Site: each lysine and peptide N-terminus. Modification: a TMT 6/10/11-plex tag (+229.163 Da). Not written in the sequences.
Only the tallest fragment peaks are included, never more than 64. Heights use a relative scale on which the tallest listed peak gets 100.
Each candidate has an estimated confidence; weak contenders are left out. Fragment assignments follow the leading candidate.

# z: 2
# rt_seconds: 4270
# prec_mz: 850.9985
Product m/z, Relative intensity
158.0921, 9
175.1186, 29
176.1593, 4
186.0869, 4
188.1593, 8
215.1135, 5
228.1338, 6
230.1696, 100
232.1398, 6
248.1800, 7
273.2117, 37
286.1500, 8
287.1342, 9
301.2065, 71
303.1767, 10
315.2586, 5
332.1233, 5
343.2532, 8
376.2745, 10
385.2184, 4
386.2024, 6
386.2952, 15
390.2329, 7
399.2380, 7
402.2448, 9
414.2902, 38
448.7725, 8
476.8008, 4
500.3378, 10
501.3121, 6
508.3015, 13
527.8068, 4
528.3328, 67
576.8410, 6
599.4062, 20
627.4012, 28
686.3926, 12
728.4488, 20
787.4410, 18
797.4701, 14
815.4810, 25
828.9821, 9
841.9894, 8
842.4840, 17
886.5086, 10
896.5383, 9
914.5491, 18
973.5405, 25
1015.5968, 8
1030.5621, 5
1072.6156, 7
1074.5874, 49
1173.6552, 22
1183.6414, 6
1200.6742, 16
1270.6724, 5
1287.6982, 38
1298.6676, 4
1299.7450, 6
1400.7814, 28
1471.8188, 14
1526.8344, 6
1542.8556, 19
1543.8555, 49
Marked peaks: 175.1186: y1 +R | 232.1398: y2 +G | 303.1767: y3 +A | 402.2448: y4 +V | 501.3121: y5 +V | 686.3926: y7 +GQ | 787.4410: y8 +T | 886.5086: y9 +V | 973.5405: y10 +S | 1074.5874: y11 +T | 1173.6552: y12 +V | 1287.6982: y13 +N | 1400.7814: y14 +L | 301.2065: b1 +A | 414.2902: b2 +L | 528.3328: b3 +N | 627.4012: b4 +V | 728.4488: b5 +T | 815.4810: b6 +S | 914.5491: b7 +V | 1015.5968: b8 +T | 1072.6156: b9 +G | 1200.6742: b10 +Q | 1299.7450: b11 +V | 158.0921: y1-NH3 | 215.1135: y2-NH3 | 286.1500: y3-NH3 | 385.2184: y4-NH3 | 1270.6724: y13-NH3 | 797.4701: b6-H2O | 896.5383: b7-H2O | 1183.6414: b10-NH3 | 273.2117: a1 | 386.2952: a2 | 500.3378: a3 | 599.4062: a4 | 841.9894: p-H2O²⁺ | 842.4840: p-NH3²⁺ | 186.0869: internal GQ | 228.1338: internal LN | 287.1342: internal TGQ | 386.2024: internal VTGQ | 230.1696: intact tag
Top hit: ALNVTSVTGQVVAGR - 0.99
Modified residues: only the fixed ones | Formula: C70[13C]4H130N21[15N]O23 | Mass error: +2.4 ppm | Explained intensity: 81% | Species: Drosophila melanogaster | Measured neutral mass: 1699.982 Da

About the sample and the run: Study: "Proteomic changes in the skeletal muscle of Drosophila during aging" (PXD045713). This sample is of Drosophila melanogaster origin. Experimental condition: run type: fraction series; strain: w1118; material: thorax (skeletal muscle), male; mixed conditions: age 1 week and 8 weeks; fraction: 1. Proteolysis: trypsin. Spectra from Orbitrap Fusion, fragmentation method HCD.